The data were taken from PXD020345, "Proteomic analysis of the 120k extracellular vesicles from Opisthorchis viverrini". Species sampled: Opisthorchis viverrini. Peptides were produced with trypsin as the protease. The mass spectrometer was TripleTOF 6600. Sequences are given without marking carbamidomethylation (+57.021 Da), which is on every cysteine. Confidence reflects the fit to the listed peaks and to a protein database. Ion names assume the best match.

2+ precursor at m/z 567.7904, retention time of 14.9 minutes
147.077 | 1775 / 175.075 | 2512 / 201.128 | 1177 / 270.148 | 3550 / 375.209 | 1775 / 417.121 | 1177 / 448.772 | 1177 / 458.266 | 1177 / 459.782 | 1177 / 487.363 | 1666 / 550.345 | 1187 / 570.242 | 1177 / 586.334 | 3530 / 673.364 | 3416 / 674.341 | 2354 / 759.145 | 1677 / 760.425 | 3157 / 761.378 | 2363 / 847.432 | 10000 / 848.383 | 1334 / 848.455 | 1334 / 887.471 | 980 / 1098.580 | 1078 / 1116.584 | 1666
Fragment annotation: 147.077 -> a2; 175.075 -> b2; 270.148 -> b3-H2O; 458.266 -> y4; 586.334 -> y6; 673.364 -> y7; 847.432 -> y9
Candidate: SSLSSSGAPSVR
How sure: probable
Alternatives: none found
Molecular formula: C45H79N15O19
Calculated monoisotopic mass: 1133.5677 Da
Mass error: -1.2 ppm
Intensity explained: 50%
Cleavages seen: 5 of 11
Measured neutral mass: 1133.566 Da